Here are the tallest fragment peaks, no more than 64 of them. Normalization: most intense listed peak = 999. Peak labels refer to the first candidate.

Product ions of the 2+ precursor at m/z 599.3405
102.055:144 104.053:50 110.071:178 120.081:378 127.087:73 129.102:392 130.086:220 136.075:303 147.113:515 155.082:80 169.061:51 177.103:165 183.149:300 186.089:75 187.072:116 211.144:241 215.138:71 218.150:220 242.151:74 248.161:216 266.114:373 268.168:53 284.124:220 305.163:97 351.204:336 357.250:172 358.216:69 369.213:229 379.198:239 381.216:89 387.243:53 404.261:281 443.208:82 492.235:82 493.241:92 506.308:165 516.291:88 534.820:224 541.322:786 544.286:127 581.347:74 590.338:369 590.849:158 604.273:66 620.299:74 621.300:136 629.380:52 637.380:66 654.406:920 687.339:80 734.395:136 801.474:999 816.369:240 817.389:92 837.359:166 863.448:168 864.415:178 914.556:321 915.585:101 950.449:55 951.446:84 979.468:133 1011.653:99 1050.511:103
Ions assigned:
102.055  a1
110.071  immonium H
120.081  immonium F
127.087  int(GP-28)
129.102  y1-18
130.086  y1-17
147.113  y1
155.082  int(GP)
169.061  b2-18
183.149  int(PL-28)
187.072  b2
211.144  int(PL)
248.161  y2
266.114  b3-18
268.168  int(GPL)
284.124  b3
358.216  int(PLF)
379.198  b4-18
404.261  y3
506.308  y8(2+)
534.820  y9(2+)
541.322  y4
590.338  precursor-18(2+)
637.380  y5-17
654.406  y5
801.474  y6
914.556  y7
Ranking:
1) EGPLFIHRTK (prob. 99%)
Modified residues: none; Theoretical neutral mass: 1196.6666 Da; Error: -0.1 ppm; Explained intensity: 63%; Measured neutral mass: 1196.666 Da; Order not fixed by the main ion series: none

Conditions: Sample from Homo sapiens. enzyme=trypsin. Fragmentation method: HCD.